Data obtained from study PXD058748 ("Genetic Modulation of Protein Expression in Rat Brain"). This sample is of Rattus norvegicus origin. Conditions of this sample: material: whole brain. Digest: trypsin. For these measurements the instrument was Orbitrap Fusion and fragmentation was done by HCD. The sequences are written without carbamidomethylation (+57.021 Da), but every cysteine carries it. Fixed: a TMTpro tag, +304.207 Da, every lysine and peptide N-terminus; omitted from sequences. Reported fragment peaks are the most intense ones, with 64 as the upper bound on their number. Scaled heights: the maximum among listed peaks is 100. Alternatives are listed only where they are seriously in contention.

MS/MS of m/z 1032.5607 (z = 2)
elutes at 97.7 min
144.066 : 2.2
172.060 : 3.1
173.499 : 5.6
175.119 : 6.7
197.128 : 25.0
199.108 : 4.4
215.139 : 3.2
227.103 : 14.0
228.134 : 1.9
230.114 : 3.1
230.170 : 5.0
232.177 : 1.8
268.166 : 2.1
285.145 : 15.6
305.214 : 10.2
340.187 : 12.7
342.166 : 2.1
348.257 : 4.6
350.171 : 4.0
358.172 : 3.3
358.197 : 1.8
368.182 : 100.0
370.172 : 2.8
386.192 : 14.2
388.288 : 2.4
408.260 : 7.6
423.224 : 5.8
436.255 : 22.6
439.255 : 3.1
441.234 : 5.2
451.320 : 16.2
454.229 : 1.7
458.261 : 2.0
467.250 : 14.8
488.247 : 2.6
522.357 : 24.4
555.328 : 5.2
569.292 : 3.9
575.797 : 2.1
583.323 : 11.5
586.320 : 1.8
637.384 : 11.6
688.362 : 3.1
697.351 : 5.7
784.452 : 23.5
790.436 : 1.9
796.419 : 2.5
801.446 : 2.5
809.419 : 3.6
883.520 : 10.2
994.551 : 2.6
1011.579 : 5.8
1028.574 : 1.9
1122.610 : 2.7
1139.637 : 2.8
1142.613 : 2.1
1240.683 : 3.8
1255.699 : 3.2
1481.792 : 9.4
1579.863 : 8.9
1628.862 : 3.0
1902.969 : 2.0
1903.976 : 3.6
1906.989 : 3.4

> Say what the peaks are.
436.255,b1
583.323,b2
305.214,whole tag
1481.792,y13
408.260,a1
175.119,y1
555.328,a2
809.419,b4
1255.699,y11
688.362,y6
1628.862,y14
370.172,y3-NH3
488.247,y4
801.446,y7
1142.613,y10
1028.574,y9

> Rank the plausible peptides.
1) MFPELNNLLSITPDR (99%)

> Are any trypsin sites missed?
No, none.

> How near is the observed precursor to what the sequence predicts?
The computed m/z is 1032.5596; the error is therefore +1.1 ppm.

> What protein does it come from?
Elongator complex protein 6 (Elp6, B2RYG8), residues 1 to 15.